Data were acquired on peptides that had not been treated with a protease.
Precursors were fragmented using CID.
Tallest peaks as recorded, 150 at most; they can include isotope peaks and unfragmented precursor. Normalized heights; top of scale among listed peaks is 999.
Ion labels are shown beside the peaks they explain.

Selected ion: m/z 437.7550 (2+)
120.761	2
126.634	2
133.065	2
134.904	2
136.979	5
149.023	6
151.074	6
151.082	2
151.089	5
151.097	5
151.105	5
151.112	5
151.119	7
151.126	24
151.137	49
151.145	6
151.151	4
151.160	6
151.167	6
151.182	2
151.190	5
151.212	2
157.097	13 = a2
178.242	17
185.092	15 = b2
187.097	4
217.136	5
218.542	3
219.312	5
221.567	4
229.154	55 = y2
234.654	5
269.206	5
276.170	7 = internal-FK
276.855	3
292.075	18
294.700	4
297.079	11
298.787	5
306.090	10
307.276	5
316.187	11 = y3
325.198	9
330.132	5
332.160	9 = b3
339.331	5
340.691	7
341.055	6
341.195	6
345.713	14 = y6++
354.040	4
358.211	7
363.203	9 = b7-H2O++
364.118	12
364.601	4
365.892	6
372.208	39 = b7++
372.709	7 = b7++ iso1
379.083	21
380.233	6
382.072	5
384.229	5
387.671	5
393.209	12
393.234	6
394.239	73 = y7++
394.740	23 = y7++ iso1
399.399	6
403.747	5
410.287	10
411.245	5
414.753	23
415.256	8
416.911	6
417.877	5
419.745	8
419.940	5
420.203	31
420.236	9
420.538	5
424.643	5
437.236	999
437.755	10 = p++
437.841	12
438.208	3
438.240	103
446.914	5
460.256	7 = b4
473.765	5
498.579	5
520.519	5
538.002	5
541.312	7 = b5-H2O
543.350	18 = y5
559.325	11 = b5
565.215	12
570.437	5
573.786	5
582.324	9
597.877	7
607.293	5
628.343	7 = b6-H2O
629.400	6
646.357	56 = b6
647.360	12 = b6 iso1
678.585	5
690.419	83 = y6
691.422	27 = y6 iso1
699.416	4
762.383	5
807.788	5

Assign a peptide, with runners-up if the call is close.
SPFKVSPL (0.99)

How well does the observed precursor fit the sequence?
That is an error of -0.6 ppm, since the calculated m/z is 437.7553.